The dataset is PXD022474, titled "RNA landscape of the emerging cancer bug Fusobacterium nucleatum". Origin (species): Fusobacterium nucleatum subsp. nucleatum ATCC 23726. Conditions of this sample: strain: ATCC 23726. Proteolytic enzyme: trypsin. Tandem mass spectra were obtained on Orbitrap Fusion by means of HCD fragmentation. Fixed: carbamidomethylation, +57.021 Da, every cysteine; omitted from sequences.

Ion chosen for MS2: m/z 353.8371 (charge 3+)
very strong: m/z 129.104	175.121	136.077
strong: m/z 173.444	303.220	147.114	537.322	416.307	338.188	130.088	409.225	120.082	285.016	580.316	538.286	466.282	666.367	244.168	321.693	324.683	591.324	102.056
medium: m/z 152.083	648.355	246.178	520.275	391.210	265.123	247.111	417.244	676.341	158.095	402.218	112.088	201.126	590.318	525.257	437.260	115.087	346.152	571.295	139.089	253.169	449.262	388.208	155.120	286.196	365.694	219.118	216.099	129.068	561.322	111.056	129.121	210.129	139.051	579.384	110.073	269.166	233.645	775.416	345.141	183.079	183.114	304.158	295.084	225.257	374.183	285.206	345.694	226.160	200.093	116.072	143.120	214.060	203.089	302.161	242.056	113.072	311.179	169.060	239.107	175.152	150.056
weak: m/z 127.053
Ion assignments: 102.056: immonium E | 112.088: immonium R-NH3 | 129.104: y1-H2O | 130.088: y1-NH3 | 136.077: immonium Y | 147.114: y1 | 233.645: y3 2+ | 269.166: y4 2+ | 285.206: y2-H2O | 286.196: y2-NH3 | 295.084: b2 | 303.220: y2 | 324.683: y5-H2O 2+ | 449.262: y3-NH3 | 466.282: y3 | 537.322: y4 | 648.355: y5-H2O | 666.367: y5
Peptide: M[Oxidation]M[Oxidation]VEAYRK (confidence 0.99)
PTMs: oxidation on M1 and oxidation on M2
Chemical formula: C44H74N12O14S2
Precursor error: +0.5 ppm
Share of listed intensity explained: 35%
Bonds covered: 6 of 7
Protein match: 4-hydroxy-3-methylbut-2-en-1-yl diphosphate synthase (flavodoxin) (ispG, Q8RG40)
Protein positions: 180-187
Taxon: Fusobacterium nucleatum
Stretches of unproven order: none